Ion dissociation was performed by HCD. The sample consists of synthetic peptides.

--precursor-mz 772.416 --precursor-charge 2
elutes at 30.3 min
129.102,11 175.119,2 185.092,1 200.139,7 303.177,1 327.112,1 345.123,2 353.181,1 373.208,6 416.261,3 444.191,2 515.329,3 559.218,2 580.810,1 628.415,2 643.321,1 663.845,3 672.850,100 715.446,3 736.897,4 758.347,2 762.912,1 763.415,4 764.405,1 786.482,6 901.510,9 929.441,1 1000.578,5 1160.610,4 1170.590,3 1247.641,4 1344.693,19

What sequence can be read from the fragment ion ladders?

Neutral mass 1542.817 Da (precursor m/z 772.416, 2+).

The y ions, taken from the C-terminus, build up from water plus a proton (19.018):
y1 175.119: +156.101 = R
y2 303.177: +128.058 = Q
y3 416.261: +113.084 = L/I
y4 515.329: +99.068 = V
y5 628.415: +113.086 = L/I
y6 715.446: +87.031 = S
y7 786.482: +71.036 = A
y8 901.510: +115.028 = D
y9 1000.578: +99.068 = V
y10 1160.610: +160.032 = C(+57.02)
y11 1247.641: +87.031 = S
y12 1344.693: +97.052 = P
Remaining mass between the last y ion and MH+: 199.13 = maybe A + K; order not shown

b series, reading in from the N-terminus, initial value a proton (1.007):
b2 200.139: +199.132 = maybe A + K; order not shown
b(n) 643.321: +443.182 = an open gap
b(n) 758.347: +115.026 = D

From these steps alone: <gap 199.132>PSC[Carbamidomethyl]VDASLVLQR. Any L could be I.

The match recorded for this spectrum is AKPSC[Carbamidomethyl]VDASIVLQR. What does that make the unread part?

Gap 199.132 -> AK (199.132)
The peptide's calculated mass is 1542.819 Da.

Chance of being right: 99%
Annotation: 175.119 = y1 +R | 303.177 = y2 +Q | 416.261 = y3 +L | 515.329 = y4 +V | 628.415 = y5 +I | 715.446 = y6 +S | 786.482 = y7 +A | 901.510 = y8 +D | 1000.578 = y9 +V | 1160.610 = y10 +C[Carbamidomethyl] | 580.810 = y10++ | 1247.641 = y11 +S | 1344.693 = y12 +P | 672.850 = y12++ | 736.897 = y13++ +K | 200.139 = b2 +AK | 643.321 = b6 | 758.347 = b7 +D | 663.845 = y12-H2O++ | 763.415 = parent-H2O++ | 185.092 = internal PS | 327.112 = internal PSC[Carbamidomethyl]-H2O | 345.123 = internal PSC[Carbamidomethyl] | 444.191 = internal PSC[Carbamidomethyl]V | 559.218 = internal PSC[Carbamidomethyl]VD